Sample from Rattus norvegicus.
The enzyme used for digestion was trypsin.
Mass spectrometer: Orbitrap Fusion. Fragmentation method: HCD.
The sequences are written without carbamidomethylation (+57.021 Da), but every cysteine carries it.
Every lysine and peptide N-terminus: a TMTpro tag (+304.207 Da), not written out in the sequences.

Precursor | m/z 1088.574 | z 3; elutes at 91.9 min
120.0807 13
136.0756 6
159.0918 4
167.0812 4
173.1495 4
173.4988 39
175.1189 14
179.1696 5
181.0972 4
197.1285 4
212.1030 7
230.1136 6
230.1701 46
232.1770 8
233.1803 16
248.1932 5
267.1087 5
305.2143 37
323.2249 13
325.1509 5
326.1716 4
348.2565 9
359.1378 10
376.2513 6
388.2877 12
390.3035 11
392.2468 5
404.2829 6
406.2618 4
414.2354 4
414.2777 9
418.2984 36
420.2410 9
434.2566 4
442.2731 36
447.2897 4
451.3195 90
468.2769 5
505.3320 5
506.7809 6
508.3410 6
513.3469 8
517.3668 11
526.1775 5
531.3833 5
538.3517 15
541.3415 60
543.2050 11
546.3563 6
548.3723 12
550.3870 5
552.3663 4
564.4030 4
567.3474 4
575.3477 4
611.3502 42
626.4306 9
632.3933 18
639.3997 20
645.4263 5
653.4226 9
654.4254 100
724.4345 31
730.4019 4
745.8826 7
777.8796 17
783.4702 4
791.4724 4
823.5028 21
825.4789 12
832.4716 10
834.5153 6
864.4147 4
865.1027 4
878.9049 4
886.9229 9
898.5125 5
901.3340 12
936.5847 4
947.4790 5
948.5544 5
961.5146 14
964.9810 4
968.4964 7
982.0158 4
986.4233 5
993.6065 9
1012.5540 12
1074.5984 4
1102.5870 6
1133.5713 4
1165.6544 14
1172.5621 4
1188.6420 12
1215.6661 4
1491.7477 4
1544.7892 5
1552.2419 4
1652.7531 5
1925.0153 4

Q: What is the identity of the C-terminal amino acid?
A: Lysine, i.e. K.

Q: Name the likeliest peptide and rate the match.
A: HVIPM[+15.9949]NPNTDDLFNAVGDGIVLCK
Estimated probability: 0.99

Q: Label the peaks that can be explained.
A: F immonium at 120.0807; int. NP at 212.1030; cleaved tag at 305.2143; int. PM[+15.9949]N at 359.1378; a1 at 414.2777; b1 at 442.2731; y1 at 451.3195; b6++ at 506.7809; a2 at 513.3469; b2 at 541.3415; int. PNTDD at 543.2050; y2 at 611.3502; a3 at 626.4306; b3 at 654.4254; y3 at 724.4345; b11++ at 777.8796; y4 at 823.5028; b5-CH4SO at 834.5153; b5 at 898.5125; y5 at 936.5847; b6-CH4SO at 948.5544; b14++ at 964.9810; y6 at 993.6065; b6 at 1012.5540; y8 at 1165.6544

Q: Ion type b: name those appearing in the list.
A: b1, b2, b3, b5, b6, b11 and b14.